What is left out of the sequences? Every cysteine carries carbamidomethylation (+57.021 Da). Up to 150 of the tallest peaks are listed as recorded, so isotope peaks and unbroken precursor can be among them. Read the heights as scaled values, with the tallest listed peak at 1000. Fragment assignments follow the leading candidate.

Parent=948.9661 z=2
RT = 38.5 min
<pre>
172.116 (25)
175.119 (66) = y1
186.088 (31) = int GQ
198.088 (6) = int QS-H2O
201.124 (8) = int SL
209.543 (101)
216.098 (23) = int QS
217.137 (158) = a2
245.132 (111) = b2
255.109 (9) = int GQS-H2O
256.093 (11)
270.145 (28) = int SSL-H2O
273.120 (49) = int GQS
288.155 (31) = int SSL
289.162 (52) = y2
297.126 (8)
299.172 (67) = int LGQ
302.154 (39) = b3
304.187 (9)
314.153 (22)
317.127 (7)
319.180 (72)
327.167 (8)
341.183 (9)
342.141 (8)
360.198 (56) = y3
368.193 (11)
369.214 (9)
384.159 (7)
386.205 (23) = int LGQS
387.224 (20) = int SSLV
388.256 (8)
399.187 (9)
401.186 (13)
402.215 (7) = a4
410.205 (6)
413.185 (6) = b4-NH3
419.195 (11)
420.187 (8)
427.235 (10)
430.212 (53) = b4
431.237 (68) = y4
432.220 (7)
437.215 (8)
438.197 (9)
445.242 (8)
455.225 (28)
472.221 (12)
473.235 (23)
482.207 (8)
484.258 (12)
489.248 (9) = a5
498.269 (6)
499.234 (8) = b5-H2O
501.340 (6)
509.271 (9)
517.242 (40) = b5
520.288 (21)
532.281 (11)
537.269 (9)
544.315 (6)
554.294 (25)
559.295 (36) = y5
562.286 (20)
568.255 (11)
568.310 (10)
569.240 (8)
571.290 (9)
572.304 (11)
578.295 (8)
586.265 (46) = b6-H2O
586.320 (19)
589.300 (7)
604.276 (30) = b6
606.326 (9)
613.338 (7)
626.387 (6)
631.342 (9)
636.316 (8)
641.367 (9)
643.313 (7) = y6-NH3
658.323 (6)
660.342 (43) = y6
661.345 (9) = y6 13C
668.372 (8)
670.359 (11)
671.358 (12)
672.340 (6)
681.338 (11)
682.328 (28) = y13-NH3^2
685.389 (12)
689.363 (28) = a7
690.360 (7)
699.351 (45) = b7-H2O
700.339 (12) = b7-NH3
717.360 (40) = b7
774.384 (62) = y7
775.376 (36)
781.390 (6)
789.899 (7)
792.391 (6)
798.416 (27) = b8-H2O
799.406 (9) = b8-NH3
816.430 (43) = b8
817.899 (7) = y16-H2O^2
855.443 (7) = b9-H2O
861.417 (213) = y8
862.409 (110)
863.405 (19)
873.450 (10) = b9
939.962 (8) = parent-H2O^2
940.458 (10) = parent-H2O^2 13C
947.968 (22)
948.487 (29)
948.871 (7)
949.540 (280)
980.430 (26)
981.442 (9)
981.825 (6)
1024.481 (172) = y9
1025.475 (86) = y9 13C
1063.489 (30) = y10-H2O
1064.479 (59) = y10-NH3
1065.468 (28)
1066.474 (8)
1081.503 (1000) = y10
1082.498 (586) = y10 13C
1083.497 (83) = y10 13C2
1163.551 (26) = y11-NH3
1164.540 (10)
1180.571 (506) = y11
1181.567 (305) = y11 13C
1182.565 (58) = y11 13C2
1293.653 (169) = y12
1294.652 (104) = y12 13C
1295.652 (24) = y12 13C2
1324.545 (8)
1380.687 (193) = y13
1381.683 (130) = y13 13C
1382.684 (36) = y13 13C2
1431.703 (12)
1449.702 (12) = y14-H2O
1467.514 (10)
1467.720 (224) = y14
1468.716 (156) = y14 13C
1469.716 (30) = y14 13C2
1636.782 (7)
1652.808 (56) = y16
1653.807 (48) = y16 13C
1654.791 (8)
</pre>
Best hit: MLGQSSLVGYSNTQAANR - near certain, 99%
Chemical formula: C78H129N25O28S
Theoretical neutral mass: 1895.9160 Da
Mass error: +0.9 ppm
Matched intensity: 80%
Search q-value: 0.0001
Source protein: Phycobilisome 8.9 kDa linker polypeptide, phycocyanin-associated, rod (cpcD, P73202)
Protein's organism: Synechocystis sp.
Residues whose order the peaks leave open: M1-L2

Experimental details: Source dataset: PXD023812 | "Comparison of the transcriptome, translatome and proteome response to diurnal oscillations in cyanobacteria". The biological material was derived from Synechocystis sp. PCC 6803 substr. GT-I. The peptides come from proteins digested with trypsin. Peptides were fragmented with HCD and the spectra were recorded on Q Exactive HF.